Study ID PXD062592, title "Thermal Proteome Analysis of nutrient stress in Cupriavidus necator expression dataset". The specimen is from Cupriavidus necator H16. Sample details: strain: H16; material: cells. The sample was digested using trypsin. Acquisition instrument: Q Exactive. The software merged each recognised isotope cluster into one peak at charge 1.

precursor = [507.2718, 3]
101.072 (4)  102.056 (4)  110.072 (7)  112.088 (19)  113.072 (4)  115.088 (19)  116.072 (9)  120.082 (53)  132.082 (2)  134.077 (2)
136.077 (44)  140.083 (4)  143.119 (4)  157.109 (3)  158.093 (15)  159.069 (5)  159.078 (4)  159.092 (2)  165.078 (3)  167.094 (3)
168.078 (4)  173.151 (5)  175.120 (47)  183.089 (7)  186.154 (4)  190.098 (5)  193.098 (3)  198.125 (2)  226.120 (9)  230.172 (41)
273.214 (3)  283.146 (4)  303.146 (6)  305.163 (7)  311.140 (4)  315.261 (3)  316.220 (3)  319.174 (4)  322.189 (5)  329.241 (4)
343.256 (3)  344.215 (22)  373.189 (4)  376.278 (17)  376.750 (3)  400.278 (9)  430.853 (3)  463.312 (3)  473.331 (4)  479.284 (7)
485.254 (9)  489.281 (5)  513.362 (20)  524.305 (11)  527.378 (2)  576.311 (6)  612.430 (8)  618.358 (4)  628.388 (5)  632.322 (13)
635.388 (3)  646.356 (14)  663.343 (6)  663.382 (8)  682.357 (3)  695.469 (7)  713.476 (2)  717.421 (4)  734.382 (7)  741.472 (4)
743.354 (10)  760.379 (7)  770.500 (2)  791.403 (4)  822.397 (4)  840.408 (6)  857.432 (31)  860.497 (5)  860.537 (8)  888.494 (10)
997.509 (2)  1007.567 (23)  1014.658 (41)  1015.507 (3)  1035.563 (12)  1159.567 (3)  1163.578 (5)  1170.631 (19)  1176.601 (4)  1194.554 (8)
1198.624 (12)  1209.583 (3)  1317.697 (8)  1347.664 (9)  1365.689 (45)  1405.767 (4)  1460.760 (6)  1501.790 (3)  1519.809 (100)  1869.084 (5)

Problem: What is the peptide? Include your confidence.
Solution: [TMT6plex]-NYRPQFYFR
ID confidence: 99%

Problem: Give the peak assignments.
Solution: Imm-Q = 101.07, Imm-R-NH3 = 112.09, Imm-F = 120.08, Imm-Y = 136.08, y1-H2O = 157.11, y1-NH3 = 158.09, y1 = 175.12, whole tag = 230.17, y2-NH3 = 305.16, a1 = 316.22, y2 = 322.19, b1 = 344.22, int PQF = 373.19, a2 = 479.28, y3 = 485.25, y4 = 632.32, a3 = 635.39, b3-NH3 = 646.36, b3 = 663.38, y5-NH3 = 743.35, y5 = 760.38, y6-NH3 = 840.41, y6 = 857.43, a5 = 860.50, b5 = 888.49, a6 = 1007.57, b6 = 1035.56, y8-NH3 = 1159.57, a7 = 1170.63, y8 = 1176.60, b7 = 1198.62, parent = 1519.81

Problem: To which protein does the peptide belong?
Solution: Elongation factor Tu (tuf1, Q0K5Z9), residues 328 to 336.

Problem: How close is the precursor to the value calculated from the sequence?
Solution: The theoretical value, m/z 507.2718, yields a relative error of +0.1 ppm.